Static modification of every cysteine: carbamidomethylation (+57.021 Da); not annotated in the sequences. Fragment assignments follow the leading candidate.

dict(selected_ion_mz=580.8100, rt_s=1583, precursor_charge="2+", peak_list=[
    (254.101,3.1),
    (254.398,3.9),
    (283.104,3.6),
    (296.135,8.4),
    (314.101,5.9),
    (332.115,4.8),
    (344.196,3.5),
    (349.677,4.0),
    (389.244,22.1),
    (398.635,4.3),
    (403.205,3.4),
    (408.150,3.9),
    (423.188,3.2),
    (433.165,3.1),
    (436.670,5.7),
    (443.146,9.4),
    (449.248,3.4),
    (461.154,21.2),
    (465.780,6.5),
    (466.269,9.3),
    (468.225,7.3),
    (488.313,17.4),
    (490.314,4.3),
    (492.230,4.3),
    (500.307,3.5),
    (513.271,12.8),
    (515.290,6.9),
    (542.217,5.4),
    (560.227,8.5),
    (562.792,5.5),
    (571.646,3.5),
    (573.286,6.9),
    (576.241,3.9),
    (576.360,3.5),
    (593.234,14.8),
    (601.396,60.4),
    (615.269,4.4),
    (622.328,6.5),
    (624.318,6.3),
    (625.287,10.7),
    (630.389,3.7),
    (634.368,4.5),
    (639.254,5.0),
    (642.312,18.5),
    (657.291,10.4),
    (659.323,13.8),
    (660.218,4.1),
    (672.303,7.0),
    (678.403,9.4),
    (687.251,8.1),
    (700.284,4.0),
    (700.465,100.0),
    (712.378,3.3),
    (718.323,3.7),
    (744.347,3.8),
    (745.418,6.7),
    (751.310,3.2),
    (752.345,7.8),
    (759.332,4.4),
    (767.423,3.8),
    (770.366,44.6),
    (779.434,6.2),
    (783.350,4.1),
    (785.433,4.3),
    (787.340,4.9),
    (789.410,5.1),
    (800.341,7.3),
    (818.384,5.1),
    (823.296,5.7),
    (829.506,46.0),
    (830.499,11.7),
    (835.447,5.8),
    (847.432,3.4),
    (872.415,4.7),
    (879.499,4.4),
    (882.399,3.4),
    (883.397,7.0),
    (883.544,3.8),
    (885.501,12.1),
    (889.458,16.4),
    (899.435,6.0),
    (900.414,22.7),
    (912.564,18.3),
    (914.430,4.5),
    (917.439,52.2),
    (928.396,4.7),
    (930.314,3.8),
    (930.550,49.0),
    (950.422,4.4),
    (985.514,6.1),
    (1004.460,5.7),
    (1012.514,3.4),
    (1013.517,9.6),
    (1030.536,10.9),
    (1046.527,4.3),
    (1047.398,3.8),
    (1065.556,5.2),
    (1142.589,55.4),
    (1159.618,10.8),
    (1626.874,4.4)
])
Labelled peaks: 389.244 -> y3, 488.313 -> y4, 601.396 -> y5, 700.465 -> y6, 829.506 -> y7, 930.550 -> y8, 465.780 -> y8^2+, 332.115 -> b3, 461.154 -> b4, 560.227 -> b5, 912.564 -> y8-H2O, 314.101 -> b3-H2O, 443.146 -> b4-H2O, 542.217 -> b5-H2O
Putative peptide: DDTEVIVLEK, probability 99%
PTMs: none
Molecular formula: C50H85N11O20
Precursor error: +7.1 ppm
Matched intensity: 36%
Backbone bonds with an ion: 6 of 9
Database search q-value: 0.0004
Observed mass: 1159.605 Da
Residues whose order the peaks leave open: L8-K10

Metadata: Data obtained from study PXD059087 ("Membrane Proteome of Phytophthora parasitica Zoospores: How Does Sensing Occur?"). Sample: Phytophthora nicotianae. Experimental condition: material: zoospore flagella membrane fraction; time: zoospore stage; medium: V8 liquid medium, then 2% water agar for 7 days, zoospores released in water; extract: membrane-enriched (Mem-PER), SDS-PAGE gel band in-gel tryptic digest. Protein digestion was performed with trypsin. Tandem mass spectra were obtained on timsTOF Pro.